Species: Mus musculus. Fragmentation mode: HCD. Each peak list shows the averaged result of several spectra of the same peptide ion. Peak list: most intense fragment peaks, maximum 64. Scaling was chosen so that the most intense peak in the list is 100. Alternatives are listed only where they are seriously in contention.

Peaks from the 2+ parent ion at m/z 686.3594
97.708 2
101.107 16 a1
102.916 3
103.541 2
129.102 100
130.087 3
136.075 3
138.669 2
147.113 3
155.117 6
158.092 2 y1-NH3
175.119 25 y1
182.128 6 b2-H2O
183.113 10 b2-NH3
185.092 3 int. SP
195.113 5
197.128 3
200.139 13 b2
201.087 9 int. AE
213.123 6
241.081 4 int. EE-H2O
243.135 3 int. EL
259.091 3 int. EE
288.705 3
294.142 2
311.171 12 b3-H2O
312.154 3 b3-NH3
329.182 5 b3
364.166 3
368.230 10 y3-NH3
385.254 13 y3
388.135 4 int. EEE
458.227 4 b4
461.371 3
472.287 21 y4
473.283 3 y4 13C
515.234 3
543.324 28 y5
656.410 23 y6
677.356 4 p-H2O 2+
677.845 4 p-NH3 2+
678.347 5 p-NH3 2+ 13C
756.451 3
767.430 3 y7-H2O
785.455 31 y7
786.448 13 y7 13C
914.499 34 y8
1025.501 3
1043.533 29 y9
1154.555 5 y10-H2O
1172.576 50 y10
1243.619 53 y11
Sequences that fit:
1) KAEEEELASPLR, confident
Modifications: none | Formula: C58H98N16O22 | Theoretical neutral mass: 1370.7042 Da | Matched intensity: 74% | Residues whose order the peaks leave open: P10-L11